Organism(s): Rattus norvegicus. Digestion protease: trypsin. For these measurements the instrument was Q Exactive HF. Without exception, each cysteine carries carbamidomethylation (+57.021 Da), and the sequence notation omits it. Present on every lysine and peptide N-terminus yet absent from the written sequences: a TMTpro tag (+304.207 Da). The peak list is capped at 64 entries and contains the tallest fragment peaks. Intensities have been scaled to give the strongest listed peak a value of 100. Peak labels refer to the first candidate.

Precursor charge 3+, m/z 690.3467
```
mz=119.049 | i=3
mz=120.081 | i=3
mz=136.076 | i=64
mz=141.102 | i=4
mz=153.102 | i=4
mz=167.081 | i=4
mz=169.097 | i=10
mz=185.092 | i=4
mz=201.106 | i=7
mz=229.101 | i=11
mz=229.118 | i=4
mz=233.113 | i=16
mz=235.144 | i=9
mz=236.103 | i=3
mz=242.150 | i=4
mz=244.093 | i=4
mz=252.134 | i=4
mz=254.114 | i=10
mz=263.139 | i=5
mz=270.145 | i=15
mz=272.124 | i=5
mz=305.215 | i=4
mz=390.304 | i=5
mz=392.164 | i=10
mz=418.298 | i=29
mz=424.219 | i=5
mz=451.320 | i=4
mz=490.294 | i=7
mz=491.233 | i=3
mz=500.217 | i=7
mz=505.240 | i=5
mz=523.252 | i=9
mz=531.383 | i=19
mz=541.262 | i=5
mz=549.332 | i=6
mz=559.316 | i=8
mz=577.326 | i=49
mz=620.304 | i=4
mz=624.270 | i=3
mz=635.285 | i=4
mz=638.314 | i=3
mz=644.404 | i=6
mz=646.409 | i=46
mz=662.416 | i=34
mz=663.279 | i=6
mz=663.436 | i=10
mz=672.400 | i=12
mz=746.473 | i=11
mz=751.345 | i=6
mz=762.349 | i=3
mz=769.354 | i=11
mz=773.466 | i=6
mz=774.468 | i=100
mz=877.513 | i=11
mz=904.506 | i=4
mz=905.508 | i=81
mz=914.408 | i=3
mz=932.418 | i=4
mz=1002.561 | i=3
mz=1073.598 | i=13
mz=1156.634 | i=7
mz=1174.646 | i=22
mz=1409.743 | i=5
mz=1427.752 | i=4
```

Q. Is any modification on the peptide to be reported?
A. No.

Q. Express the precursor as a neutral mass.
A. 2068.018 Da, calculated as (m/z − 1.00728) × 3.

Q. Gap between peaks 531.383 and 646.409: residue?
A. Gap 115.026: aspartate (D), residue mass 115.027.

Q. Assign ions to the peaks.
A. y2 at 233.11 | y5 at 624.27 | b1 at 418.30 | b2 at 531.38 | b3 at 646.41 | b4 at 774.47 | b5 at 905.51 | b6 at 1002.56 | b7 at 1073.60 | b8 at 1174.65 | b8-H2O at 1156.63 | b11-H2O at 1427.75 | a1 at 390.30 | a4 at 746.47 | a5 at 877.51 | int(PA-CO) at 141.10 | int(PS-H2O) at 167.08 | int(PA) at 169.10 | int(PS) at 185.09 | int(MP-CO) at 201.11 | int(MP) at 229.10 | int(LD) at 229.12 | int(YV-CO) at 235.14 | int(DQ) at 244.09 | int(PAT-H2O) at 252.13 | int(PSS-H2O) at 254.11 | int(YV) at 263.14 | int(PAT) at 270.15 | int(PSS) at 272.12 | int(PMY) at 392.16 | int(PMYV) at 491.23 | int(PSSPM) at 500.22 | int(PATPSS) at 541.26 | int(PSSPMY) at 663.28 | imm(Y) at 136.08 | tag ion at 305.22

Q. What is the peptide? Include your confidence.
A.
#1 ILDQMPATPSSPMYVD [99%]

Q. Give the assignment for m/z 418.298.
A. The ion at m/z 418.298 is b1, corresponding to the first residue (I), charge 1+.